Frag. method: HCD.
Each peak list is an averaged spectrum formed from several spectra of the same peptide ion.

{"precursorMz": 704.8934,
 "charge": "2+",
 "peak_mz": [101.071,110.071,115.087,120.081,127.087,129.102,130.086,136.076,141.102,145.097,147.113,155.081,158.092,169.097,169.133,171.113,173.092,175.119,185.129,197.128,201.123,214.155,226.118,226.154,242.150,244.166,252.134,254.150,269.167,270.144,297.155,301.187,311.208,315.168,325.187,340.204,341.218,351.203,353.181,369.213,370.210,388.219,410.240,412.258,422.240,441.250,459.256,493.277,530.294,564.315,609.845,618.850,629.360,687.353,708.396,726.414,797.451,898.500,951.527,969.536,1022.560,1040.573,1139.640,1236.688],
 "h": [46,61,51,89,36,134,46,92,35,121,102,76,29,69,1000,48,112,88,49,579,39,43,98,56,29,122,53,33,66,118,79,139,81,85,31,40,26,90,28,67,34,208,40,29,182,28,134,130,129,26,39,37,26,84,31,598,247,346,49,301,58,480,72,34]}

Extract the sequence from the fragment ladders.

Neutral precursor mass: 1407.772 Da, from m/z 704.8934 at charge 2+.

In the y series, reading runs from the C-terminus and begins at water plus a proton (19.018):
y1 147.113: +128.095 = K
y2 244.166: +97.053 = P
y3 301.187: +57.021 = G
y4 388.219: +87.032 = S
y5 459.256: +71.037 = A
y6 530.294: +71.038 = A
y7 629.360: +99.066 = V
y8 726.414: +97.054 = P
y9 797.451: +71.037 = A
y10 898.500: +101.049 = T
y11 969.536: +71.036 = A
y12 1040.573: +71.037 = A
y13 1139.640: +99.067 = V
y14 1236.688: +97.048 = P
Mass difference, last y ion to MH+: 172.09 = maybe A + T; order not shown

Beginning at a proton (1.007), read the b ions from the N-terminus:
b2 173.092: +172.085 = maybe A + T; order not shown
b3 270.144: +97.052 = P
b4 369.213: +99.069 = V

Result: [gap 172.085]PVAATAPVAASGPK, incomplete where a mass is shown.

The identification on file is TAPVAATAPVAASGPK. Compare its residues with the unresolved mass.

- TA: calculated 172.085, observed 172.085
Peptide mass: 1407.772 Da (calculated).

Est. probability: 0.99
What each peak is:
ion	m/z
y1	147.113
y2	244.166
y3	301.187
y4	388.219
y5	459.256
y6	530.294
y7	629.360
y8	726.414
y9	797.451
y10	898.500
y11	969.536
y12	1040.573
y13	1139.640
y14	1236.688
y14^2	618.850
b2	173.092
b3	270.144
b4	369.213
y1-H2O	129.102
y1-NH3	130.086
y2-H2O	226.154
y4-H2O	370.210
y5-H2O	441.250
y8-H2O	708.396
y11-H2O	951.527
y12-H2O	1022.560
y14-H2O^2	609.845
b2-H2O	155.081
b3-H2O	252.134
b4-H2O	351.203
b5-H2O	422.240
b6-H2O	493.277
a2	145.097
a3	242.150
a4	341.218
AP-CO internal	141.102
AP internal	169.097
PV-CO internal	169.133
VA internal	171.113
PV internal	197.128
AATA internal	315.168